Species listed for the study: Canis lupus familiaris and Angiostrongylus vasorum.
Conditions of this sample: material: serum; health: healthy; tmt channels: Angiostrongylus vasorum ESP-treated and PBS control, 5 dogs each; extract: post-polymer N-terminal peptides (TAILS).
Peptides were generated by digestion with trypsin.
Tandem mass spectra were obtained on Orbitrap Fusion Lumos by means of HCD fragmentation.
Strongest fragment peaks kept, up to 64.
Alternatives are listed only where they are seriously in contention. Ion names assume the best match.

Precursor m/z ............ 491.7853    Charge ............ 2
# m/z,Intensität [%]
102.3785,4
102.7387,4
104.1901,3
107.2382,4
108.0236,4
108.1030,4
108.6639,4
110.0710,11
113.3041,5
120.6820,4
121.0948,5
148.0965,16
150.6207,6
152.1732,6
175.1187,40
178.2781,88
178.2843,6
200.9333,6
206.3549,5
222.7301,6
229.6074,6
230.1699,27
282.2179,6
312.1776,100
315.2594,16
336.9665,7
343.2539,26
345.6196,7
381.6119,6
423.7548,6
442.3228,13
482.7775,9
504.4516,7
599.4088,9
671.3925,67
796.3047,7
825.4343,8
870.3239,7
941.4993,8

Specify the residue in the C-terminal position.
Arginine, symbol R.

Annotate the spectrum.
175.1187 y1 +R; 312.1776 y2 +H; 343.2539 b1 +[TMT6plex]-L; 442.3228 b2 +V; 671.3925 b5 +GGD; 315.2594 a1; 482.7775 precursor-H2O²⁺; 110.0710 immonium H; 230.1699 intact tag

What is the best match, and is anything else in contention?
{"[TMT6plex]-LVGGDHR": "85%", "something else": "15%"}